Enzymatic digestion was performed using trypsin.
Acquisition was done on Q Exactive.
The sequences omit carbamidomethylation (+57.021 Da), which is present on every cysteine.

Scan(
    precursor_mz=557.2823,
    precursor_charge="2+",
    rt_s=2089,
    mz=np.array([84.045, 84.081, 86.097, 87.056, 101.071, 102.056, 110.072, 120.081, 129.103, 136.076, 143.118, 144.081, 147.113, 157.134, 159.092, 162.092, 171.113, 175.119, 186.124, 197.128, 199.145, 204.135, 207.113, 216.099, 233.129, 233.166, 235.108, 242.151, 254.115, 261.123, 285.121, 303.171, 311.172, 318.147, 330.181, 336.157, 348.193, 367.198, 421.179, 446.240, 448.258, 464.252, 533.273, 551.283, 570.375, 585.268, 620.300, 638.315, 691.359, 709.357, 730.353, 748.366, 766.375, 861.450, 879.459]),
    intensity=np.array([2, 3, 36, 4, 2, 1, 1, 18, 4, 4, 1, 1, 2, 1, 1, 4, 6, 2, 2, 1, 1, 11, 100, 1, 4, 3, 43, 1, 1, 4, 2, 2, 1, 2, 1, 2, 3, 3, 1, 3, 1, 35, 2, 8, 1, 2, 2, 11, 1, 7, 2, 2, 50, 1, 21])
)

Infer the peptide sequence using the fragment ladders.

For precursor m/z 557.2823 and charge 2+: neutral mass 1112.550 Da.

The y ions, taken from the C-terminus, build up from water plus a proton (19.018):
y1 147.113: +128.095 = K
y2 204.135: +57.022 = G
y3 367.198: +163.063 = Y
y4 464.252: +97.054 = P
y5 551.283: +87.031 = S
y6 638.315: +87.032 = S
y7 709.357: +71.042 = A
y8 766.375: +57.018 = G
y9 879.459: +113.084 = L/I
Going from the last y ion to the whole peptide (MH+): 234.10 = a gap, perhaps A + Y, or F + S, or H + P

b series, N-terminal residue first, counted from a proton (1.007):
b2 235.108: +234.101 = a gap, perhaps A + Y, or F + S, or H + P
b3 348.193: +113.085 = L/I

The steps fix {234.101}LGASSPYGK, where a mass stands for residues that they leave open. Mass does not tell L from I, so L stands for either.

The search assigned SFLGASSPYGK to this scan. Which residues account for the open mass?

SF weighs 234.100, for the gap of 234.101.
Calculated mass 1112.550 Da; observed 1112.550 Da.

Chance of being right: 99%
What each peak is: 147.113: y(1), 204.135: y(2), 367.198: y(3), 464.252: y(4), 551.283: y(5), 638.315: y(6), 709.357: y(7), 766.375: y(8), 879.459: y(9), 235.108: b(2), 348.193: b(3), 129.103: y(1)-H2O, 186.124: y(2)-H2O, 446.240: y(4)-H2O, 533.273: y(5)-H2O, 620.300: y(6)-H2O, 748.366: y(8)-H2O, 861.450: y(9)-H2O, 330.181: b(3)-H2O, 207.113: a(2), 143.118: internal LG-CO, 171.113: internal LG, 216.099: internal GAS, 233.129: internal PY-CO, 242.151: internal LGA, 261.123: internal PY, 318.147: internal PYG, 84.081: K-NH3 immonium, 86.097: L/I immonium, 120.081: F immonium, 136.076: Y immonium